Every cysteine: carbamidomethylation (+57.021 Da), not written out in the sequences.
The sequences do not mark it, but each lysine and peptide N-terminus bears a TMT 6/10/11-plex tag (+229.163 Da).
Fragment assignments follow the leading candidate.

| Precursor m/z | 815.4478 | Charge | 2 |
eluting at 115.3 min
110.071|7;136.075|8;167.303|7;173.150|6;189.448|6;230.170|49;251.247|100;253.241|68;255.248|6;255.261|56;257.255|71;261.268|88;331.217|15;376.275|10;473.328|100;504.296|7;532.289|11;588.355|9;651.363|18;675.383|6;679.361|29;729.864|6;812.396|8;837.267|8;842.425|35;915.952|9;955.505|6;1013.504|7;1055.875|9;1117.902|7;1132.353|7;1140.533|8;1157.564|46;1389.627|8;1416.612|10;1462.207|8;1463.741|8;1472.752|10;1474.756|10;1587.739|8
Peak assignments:
376.275,y1 +K
473.328,y2 +P
588.355,y3 +D
675.383,y4 +S
331.217,b1 +T
532.289,b3 +NS
679.361,b4 +F
842.425,b5 +Y
955.505,b6 +I
1157.564,b8 +SD
1140.533,b8-NH3
504.296,a3
651.363,a4
136.075,immonium Y
230.170,intact tag
Putative peptide: TNSFYISDPK [0.99]
PTMs: only the fixed ones
Chemical formula: C69[13C]8H118N14[15N]2O22
Monoisotopic mass: 1628.8816 Da
Bonds covered: 8 of 9
From protein: Acetyl-CoA hydrolase (MGAL_10B032800, A0A8B6EXG2)
Residues: 875-884
Protein's organism: Mytilus galloprovincialis
Order not fixed by the main ion series: N2-S3

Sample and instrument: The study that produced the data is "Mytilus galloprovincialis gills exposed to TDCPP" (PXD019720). The analysed material came from Mytilus galloprovincialis. Sample details: run type: fraction series; material: gills; mixed conditions: control, solvent control (acetone) and TDCPP 10 µg/L at 7 and 28 days; extract: high pH reversed-phase peptide fraction; fraction: fraction 5. The digest was prepared with trypsin. The peptides were measured on LTQ Orbitrap Elite.